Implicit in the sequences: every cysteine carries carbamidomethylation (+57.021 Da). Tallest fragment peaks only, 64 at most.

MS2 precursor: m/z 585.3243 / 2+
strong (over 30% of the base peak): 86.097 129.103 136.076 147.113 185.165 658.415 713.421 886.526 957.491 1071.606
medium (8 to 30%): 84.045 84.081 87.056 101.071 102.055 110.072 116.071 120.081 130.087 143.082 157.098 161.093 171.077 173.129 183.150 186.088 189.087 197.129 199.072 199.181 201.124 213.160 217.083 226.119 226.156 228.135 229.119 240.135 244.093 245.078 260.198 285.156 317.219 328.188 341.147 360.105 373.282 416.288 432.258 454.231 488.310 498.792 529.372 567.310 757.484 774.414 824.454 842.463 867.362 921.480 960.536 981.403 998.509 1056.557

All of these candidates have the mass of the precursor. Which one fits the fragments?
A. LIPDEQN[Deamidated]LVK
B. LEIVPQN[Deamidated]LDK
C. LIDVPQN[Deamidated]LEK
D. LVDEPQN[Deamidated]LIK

D, peptide LVDEPQN[Deamidated]LIK.

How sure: firm, 98%
What each peak is:
- 84.045: imm E-H2O
- 84.081: imm K-NH3
- 86.097: imm L/I
- 101.071: imm Q
- 102.055: imm E
- 129.103: y1-H2O
- 130.087: y1-NH3
- 147.113: y1
- 185.165: a2
- 213.160: b2
- 260.198: y2
- 328.188: b3
- 341.147: internal PQN[Deamidated]
- 373.282: y3
- 454.231: internal PQN[Deamidated]L
- 488.310: y4
- 567.310: internal PQN[Deamidated]LI
- 713.421: y6
- 824.454: y7-H2O
- 842.463: y7
- 957.491: y8
- 1056.557: y9